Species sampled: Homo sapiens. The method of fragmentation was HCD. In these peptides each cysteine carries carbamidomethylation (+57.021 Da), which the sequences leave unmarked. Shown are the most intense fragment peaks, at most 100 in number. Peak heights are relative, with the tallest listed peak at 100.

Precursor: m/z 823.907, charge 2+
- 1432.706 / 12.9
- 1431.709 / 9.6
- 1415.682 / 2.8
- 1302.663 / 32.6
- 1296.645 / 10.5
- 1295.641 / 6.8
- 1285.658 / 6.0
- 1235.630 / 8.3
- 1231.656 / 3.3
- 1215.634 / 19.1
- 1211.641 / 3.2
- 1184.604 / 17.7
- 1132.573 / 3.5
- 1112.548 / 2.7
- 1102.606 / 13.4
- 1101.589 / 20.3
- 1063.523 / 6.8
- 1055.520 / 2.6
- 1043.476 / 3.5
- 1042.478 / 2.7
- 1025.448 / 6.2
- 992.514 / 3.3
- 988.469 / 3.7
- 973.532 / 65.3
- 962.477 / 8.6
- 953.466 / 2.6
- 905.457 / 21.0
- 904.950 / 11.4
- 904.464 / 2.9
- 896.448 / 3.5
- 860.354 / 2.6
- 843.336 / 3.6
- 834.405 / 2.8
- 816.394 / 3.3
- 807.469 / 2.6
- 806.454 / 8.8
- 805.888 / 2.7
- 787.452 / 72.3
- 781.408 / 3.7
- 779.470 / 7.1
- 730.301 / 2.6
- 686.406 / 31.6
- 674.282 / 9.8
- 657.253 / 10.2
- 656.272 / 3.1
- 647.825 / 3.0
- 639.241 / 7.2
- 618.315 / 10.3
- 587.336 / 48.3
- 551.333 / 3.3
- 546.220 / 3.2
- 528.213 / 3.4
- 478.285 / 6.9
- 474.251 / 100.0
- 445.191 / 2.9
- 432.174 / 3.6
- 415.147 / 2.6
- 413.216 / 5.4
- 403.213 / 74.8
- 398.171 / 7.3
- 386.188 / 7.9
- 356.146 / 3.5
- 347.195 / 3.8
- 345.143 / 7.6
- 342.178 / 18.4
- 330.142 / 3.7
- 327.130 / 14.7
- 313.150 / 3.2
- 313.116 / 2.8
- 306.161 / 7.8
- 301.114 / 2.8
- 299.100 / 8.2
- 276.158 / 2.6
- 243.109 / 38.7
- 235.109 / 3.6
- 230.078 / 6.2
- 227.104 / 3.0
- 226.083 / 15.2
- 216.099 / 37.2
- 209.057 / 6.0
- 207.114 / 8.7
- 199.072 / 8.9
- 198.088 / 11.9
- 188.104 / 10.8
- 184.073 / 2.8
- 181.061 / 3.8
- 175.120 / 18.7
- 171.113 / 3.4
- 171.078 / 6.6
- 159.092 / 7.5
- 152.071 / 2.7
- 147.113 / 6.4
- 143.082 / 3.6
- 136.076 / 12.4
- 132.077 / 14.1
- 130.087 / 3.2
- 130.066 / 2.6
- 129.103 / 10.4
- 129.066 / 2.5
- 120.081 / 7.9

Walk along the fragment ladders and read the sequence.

Precursor (2+) at m/z 823.907: neutral mass 1645.799 Da.

y series read C-terminus first; origin at water plus a proton (19.018):
y1 175.120: +156.102 = R
y2 306.161: +131.041 = M
y3 403.213: +97.052 = P
y4 474.251: +71.038 = A
y5 587.336: +113.085 = L/I
y6 686.406: +99.070 = V
y7 787.452: +101.046 = T
y8 973.532: +186.080 = W
y9 1101.589: +128.057 = Q
y10 1215.634: +114.045 = N
y11 1302.663: +87.029 = S
y12 1431.709: +129.046 = E
From the last y ion to the intact peptide (MH+): 215.10 = a gap, perhaps N + T, or Q + S

Here is the b series, read from the N-terminus and starting from a proton (1.007):
b2 216.099: +215.092 = a gap, perhaps N + T, or Q + S
b3 345.143: +129.044 = E
b4 432.174: +87.031 = S
b5 546.220: +114.046 = N
b6 674.282: +128.062 = Q
b7 860.354: +186.072 = W

What the steps support is <215.092>ESNQWTVLAPMR; they leave the rest open. L is written for L/I.

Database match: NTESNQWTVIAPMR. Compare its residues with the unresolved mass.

215.092 Da is NT, whose residues add up to 215.091.
The whole peptide comes to 1645.788 Da, against 1645.799 measured.

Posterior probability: 99%
Marked peaks: {"175.120": "y_1", "306.161": "y_2", "403.213": "y_3", "474.251": "y_4", "587.336": "y_5", "686.406": "y_6", "787.452": "y_7", "973.532": "y_8", "1101.589": "y_9", "1215.634": "y_10", "1302.663": "y_11", "1431.709": "y_12", "216.099": "b_2", "345.143": "b_3", "432.174": "b_4", "546.220": "b_5", "674.282": "b_6", "860.354": "b_7", "386.188": "y_3-NH3", "198.088": "b_2-H2O", "199.072": "b_2-NH3", "327.130": "b_3-H2O", "415.147": "b_4-NH3", "528.213": "b_5-H2O", "656.272": "b_6-H2O", "657.253": "b_6-NH3", "843.336": "b_7-NH3", "188.104": "a_2", "243.109": "int(NQ)", "330.142": "int(SNQ)", "159.092": "Imm-W", "1432.706": "y_12 iso1"}